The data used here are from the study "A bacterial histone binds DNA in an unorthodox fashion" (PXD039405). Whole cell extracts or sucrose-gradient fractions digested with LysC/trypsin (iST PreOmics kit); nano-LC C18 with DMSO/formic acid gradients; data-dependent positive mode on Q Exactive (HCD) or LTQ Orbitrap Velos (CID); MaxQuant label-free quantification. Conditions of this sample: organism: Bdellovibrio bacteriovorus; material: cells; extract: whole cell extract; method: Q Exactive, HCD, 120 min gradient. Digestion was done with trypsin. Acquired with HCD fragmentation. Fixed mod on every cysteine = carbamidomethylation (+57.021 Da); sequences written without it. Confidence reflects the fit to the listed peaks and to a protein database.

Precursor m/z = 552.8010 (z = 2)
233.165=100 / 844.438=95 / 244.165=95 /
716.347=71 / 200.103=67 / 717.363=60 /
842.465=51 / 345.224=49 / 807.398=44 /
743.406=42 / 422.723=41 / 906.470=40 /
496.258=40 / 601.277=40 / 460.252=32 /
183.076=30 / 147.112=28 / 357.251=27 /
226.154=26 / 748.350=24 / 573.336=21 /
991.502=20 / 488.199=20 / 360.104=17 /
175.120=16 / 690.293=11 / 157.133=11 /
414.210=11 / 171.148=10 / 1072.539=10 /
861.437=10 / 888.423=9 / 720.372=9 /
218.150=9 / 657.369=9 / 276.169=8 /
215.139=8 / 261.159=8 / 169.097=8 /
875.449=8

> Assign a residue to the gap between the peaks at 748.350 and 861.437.
The distance between the peaks is 113.087, which fits the residue mass of leucine or isoleucine (L/I), 113.084.

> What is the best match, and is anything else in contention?
LFKDEDLPK, probability 0.99

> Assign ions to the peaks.
mz,ion
233.17,a2+
844.44,y7+
244.17,y2+
716.35,y6+
422.72,y7++
496.26,y8++
147.11,y1+
357.25,y3+
226.15,y2-H2O+
748.35,b6+
991.50,y8+
488.20,internal KDED
360.10,internal DED
414.21,y7-NH3++
861.44,b7+
276.17,internal FK
261.16,b2+
Further peaks fit a co-eluting peptide: AQVSM(ox)LDGIR (2+, m/z 553.29): y1+ 175.12, b2+ 200.10, y3+ 345.22, y4+ 460.25, y5+ 573.34, y6+ 720.37, y7+ 807.40, y8+ 906.47